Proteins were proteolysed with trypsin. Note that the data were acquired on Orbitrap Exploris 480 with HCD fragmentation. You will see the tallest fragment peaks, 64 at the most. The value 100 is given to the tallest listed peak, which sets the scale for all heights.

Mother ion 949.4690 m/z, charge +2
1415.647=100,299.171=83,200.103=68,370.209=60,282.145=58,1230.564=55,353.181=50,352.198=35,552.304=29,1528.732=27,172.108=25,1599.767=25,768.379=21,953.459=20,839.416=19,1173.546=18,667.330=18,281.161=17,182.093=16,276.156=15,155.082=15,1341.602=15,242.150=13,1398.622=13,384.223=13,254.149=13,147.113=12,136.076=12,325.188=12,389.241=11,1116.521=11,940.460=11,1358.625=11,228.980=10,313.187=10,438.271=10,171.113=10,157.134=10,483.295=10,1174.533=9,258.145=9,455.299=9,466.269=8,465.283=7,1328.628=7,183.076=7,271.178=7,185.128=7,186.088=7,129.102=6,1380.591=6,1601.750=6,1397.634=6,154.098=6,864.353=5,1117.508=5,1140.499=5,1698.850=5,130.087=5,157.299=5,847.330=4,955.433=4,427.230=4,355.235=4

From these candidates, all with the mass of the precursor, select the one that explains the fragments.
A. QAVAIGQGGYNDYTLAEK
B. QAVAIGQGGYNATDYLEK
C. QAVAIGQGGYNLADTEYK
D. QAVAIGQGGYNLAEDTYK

B fits best. The b and y ion matches total 17 for A, 20 for B, 15 for C and 15 for D.

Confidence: secure
Fragment assignments:
- 147.113: y1
- 276.156: y2
- 389.241: y3
- 552.304: y4
- 667.330: y5
- 768.379: y6
- 839.416: y7
- 953.459: y8
- 1116.521: y9
- 1173.546: y10
- 1230.564: y11
- 1358.625: y12
- 1415.647: y13
- 1528.732: y14
- 1599.767: y15
- 1698.850: y16
- 200.103: b2
- 299.171: b3
- 370.209: b4
- 483.295: b5
- 129.102: y1-H2O
- 130.087: y1-NH3
- 258.145: y2-H2O
- 1341.602: y12-NH3
- 1397.634: y13-H2O
- 1398.622: y13-NH3
- 182.093: b2-H2O
- 183.076: b2-NH3
- 281.161: b3-H2O
- 282.145: b3-NH3
- 352.198: b4-H2O
- 353.181: b4-NH3
- 465.283: b5-H2O
- 466.269: b5-NH3
- 1328.628: b14-H2O
- 172.108: a2
- 271.178: a3
- 455.299: a5
- 940.460: precursor-H2O++
- 157.134: AI-CO internal
- 171.113: AV internal
- 185.128: AI internal
- 186.088: GQ internal
- 242.150: AVA internal
- 355.235: AVAI internal
- 136.076: imm(Y)